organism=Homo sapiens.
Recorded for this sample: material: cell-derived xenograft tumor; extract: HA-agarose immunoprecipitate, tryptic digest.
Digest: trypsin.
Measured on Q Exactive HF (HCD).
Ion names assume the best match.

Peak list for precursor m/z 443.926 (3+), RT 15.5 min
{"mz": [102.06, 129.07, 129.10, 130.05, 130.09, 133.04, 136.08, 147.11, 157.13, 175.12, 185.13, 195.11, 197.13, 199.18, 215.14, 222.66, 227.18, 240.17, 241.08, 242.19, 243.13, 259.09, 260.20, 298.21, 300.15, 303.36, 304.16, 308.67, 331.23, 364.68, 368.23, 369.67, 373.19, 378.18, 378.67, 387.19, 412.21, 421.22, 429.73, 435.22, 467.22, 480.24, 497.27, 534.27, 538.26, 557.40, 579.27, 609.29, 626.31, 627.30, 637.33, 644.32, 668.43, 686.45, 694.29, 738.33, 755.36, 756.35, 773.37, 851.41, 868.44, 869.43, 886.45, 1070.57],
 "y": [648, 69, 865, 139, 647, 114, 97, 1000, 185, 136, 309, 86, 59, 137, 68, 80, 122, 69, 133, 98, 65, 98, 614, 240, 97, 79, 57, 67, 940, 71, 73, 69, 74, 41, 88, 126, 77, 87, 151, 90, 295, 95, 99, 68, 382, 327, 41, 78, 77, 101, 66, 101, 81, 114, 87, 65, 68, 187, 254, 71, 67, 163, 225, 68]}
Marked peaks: -
Assignment: unidentified
Precursor neutral mass: 1328.756 Da